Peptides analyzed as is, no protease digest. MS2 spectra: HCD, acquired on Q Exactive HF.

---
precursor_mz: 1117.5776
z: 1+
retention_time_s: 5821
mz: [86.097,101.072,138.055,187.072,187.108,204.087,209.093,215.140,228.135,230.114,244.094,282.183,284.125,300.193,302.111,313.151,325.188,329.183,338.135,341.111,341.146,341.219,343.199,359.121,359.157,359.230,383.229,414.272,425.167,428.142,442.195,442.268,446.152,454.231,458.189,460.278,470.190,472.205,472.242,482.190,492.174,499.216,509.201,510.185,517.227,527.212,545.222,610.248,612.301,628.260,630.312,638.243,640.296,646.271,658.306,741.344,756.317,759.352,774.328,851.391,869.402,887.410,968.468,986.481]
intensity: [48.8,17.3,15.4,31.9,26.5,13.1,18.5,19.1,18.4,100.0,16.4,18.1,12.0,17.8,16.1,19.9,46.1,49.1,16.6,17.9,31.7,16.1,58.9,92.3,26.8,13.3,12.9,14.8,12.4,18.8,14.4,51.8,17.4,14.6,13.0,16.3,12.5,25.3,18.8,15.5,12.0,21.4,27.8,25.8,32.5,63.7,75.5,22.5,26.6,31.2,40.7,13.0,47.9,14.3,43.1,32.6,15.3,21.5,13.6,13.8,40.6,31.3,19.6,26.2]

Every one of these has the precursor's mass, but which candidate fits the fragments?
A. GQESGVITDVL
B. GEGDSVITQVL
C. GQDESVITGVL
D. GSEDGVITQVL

B fits best. Counting the matched b and y ions gives 2 for A, 11 for B, 2 for C and 8 for D.

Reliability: almost certain
Matched peaks: 86.10 immonium L/I, 101.07 immonium Q, 187.07 b2, 244.09 b3, 282.18 internal-SVI-18, 300.19 internal-SVI, 325.19 internal-ITQ-18, 329.18 internal-TQV, 341.22 y3-18, 343.20 internal-ITQ, 359.12 b4, 359.16 internal-GDSV, 359.23 y3, 428.14 b5-18, 442.27 y4-18, 446.15 b5, 460.28 y4, 517.23 a6, 527.21 b6-18, 545.22 b6, 630.31 a7, 640.30 b7-18, 658.31 b7, 741.34 b8-18, 759.35 b8, 869.40 b9-18, 887.41 b9, 968.47 b10-18, 986.48 b10